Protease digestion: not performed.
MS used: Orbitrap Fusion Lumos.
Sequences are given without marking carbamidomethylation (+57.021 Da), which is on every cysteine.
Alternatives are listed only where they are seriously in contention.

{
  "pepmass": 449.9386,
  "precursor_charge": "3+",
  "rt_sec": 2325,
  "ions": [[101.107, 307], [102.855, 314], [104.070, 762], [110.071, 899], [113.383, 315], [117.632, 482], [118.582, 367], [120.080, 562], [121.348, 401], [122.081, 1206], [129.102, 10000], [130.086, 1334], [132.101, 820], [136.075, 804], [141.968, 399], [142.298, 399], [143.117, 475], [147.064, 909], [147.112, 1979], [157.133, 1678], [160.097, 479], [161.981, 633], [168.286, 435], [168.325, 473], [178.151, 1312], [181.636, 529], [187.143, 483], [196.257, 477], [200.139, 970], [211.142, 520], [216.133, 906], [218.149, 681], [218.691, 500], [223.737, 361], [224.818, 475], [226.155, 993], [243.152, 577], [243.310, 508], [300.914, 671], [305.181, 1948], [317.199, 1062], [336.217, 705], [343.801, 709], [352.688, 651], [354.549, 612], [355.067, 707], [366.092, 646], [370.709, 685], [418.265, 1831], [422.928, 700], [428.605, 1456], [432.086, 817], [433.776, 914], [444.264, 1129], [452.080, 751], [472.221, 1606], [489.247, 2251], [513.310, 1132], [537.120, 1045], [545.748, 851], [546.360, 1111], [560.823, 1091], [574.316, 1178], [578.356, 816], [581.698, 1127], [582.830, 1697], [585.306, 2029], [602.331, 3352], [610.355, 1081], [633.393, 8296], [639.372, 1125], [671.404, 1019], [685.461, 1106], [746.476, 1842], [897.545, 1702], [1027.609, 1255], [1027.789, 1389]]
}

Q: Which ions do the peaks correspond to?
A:
* 101.107 = a1
* 129.102 = y1-18
* 130.086 = y1-17
* 147.112 = y1
* 200.139 = y2-18
* 211.142 = b2-17
* 218.149 = y2
* 305.181 = y3
* 317.199 = y6^2+
* 418.265 = y4
* 428.605 = precursor-64^3+
* 444.264 = precursor-17^3+
* 472.221 = b4-17
* 489.247 = b4
* 513.310 = b9-18^2+
* 546.360 = y5
* 560.823 = y10^2+
* 578.356 = y11-64^2+
* 585.306 = b5-17
* 602.331 = b5
* 610.355 = y11^2+
* 633.393 = y6
* 746.476 = y7

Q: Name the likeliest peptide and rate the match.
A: KVM[Oxidation]NLISKLSAK
Conf.: confident, 99%

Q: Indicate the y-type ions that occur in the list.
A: y1, y2, y3, y4, y5, y6, y7, y10 and y11.